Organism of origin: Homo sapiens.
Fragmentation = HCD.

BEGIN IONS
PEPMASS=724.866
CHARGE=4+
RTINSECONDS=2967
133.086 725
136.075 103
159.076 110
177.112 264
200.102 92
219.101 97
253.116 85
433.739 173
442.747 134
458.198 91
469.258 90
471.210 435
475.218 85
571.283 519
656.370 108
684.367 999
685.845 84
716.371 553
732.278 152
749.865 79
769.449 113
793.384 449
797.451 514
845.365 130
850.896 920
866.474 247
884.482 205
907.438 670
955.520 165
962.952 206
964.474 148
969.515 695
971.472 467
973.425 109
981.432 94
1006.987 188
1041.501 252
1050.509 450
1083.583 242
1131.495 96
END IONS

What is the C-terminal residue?
Tyrosine, written Y.

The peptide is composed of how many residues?
Number of residues: 26.

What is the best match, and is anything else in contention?
RDGELLLSAQLDSEERDPGVPRPSPY
How sure: 99%

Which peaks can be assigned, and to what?
136.075 = immonium Y, 159.076 = internal SA, 200.102 = internal AQ, 433.739 = b8-H2O²⁺, 442.747 = b8²⁺, 458.198 = b4, 469.258 = b9-H2O²⁺, 571.283 = b5, 656.370 = a6, 684.367 = b6, 685.845 = y25⁴⁺, 716.371 = y6, 749.865 = y13²⁺, 793.384 = y14²⁺, 797.451 = b7, 850.896 = y15²⁺, 866.474 = b8-H2O, 884.482 = b8, 907.438 = y16²⁺, 955.520 = b9, 962.952 = y17-NH3²⁺, 964.474 = b17²⁺, 969.515 = y9, 971.472 = y17²⁺, 1006.987 = y18²⁺, 1041.501 = b19²⁺, 1050.509 = y19²⁺, 1083.583 = b10